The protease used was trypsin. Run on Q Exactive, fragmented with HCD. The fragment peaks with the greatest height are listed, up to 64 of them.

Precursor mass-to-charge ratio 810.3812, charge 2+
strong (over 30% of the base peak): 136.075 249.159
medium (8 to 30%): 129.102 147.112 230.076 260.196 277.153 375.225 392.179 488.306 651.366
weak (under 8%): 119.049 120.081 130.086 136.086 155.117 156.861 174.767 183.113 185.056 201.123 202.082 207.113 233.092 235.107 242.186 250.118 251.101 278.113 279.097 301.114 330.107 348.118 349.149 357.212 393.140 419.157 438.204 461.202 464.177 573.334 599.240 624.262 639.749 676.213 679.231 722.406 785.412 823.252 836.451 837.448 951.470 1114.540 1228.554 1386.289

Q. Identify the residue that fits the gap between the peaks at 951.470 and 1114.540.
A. gap=163.070; residue=tyrosine (Y); residue mass=163.063

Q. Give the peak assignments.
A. 147.112 = y1+ +K | 260.196 = y2+ +L | 375.225 = y3+ +D | 488.306 = y4+ +I | 651.366 = y5+ +Y | 722.406 = y6+ +A | 836.451 = y7+ +N | 951.470 = y8+ +D | 1114.540 = y9+ +Y | 277.153 = b2+ +LY | 392.179 = b3+ +D | 129.102 = y1-H2O+ | 130.086 = y1-NH3+ | 242.186 = y2-H2O+ | 357.212 = y3-H2O+ | 249.159 = a2+ | 202.082 = internal-DN-CO | 207.113 = internal-AY-CO | 230.076 = internal-DN | 235.107 = internal-AY | 250.118 = internal-NY-CO | 251.101 = internal-YD-CO | 278.113 = internal-NY | 279.097 = internal-YD | 301.114 = internal-DNA | 349.149 = internal-NAY | 393.140 = internal-YDN | 464.177 = internal-YDNA | 136.075 = immonium Y

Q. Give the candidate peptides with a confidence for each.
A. LYDNYDNAYIDLK (99%)

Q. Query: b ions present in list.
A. b2 and b3.

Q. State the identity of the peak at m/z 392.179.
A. For m/z 392.179, the assignment is b3+: the first 3 residues (LYD), charge 1+.

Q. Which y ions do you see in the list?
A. y1, y2, y3, y4, y5, y6, y7, y8 and y9.